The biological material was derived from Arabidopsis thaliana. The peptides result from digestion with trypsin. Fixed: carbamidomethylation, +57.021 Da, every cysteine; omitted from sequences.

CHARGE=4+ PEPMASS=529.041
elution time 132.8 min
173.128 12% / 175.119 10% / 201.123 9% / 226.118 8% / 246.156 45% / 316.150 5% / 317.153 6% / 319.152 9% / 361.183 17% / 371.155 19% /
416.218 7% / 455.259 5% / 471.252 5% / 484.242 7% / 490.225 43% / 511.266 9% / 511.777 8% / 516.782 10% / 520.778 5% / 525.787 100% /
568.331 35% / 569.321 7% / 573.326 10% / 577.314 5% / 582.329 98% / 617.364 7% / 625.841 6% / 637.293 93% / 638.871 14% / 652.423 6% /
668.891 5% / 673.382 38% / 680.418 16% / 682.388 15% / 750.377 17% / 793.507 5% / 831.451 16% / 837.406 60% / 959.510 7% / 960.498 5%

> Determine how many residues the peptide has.
The peptide is 19 residues long.

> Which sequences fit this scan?
RGQKPLPGTDIISLFEDAR
ID confidence: confident

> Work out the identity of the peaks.
m/z 175.12: y1
m/z 246.16: y2
m/z 361.18: y3
m/z 490.23: y4
m/z 637.29: y5
m/z 319.15: y5++
m/z 750.38: y6
m/z 837.41: y7
m/z 680.42: b6
m/z 525.79: b10++
m/z 582.33: b11++
m/z 638.87: b12++
m/z 682.39: b13++
m/z 455.26: b13+++
m/z 516.78: b10-H2O++
m/z 573.33: b11-H2O++
m/z 673.38: b13-H2O++
m/z 652.42: a6
m/z 173.13: internal IS-CO
m/z 201.12: internal IS
m/z 371.16: internal PGTD
m/z 484.24: internal PGTDI

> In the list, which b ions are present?
b6, b10, b11, b12 and b13.

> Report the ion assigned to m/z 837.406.
The peak at m/z 837.406 is the ion y7, which here means the last 7 residues (SLFEDAR), charge 1+.

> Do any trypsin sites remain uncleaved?
Missed cleavages: 1; C-terminal to R1.

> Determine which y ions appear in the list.
y1, y2, y3, y4, y5, y6 and y7.